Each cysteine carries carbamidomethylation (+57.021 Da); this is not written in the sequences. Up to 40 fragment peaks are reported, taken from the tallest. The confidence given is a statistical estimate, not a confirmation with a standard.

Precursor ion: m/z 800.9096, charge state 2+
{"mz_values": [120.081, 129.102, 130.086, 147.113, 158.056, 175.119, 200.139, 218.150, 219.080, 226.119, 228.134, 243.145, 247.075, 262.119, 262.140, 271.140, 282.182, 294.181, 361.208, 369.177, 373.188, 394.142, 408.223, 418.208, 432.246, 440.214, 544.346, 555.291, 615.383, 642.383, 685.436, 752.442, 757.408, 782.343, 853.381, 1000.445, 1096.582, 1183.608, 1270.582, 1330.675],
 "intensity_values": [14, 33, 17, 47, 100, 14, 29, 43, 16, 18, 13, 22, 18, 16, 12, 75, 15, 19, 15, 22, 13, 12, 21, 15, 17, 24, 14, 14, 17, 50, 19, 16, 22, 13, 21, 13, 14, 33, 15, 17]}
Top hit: (carb)-NIFSTQDHAAAAIAK
Confidence: 99%
Competing matches: none
Elemental formula: C69H109N21O23
Error: +2.6 ppm
From protein: Adenosylhomocysteinase (AHCY, P23526)
Order not shown by the fragments: T5-D7
Matched peaks: Imm-F 120.081; y1-H2O 129.102; y1-NH3 130.086; y1 147.113; b1 158.056; y2-H2O 200.139; y2 218.150; a2 243.145; b2 271.140; b3 418.208; y6 544.346; y7 615.383; y8 752.442; y11 1096.582; y12 1183.608; b12 1270.582; y13 1330.675

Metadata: Sample from Homo sapiens. Experimental condition: clinical group: histologically normal; time: adult; material: monocytes; extract: basic reversed-phase peptide fractionation; method: basic reversed-phase fractionation, LTQ Orbitrap Elite; fraction: 11. The fragments were produced by HCD.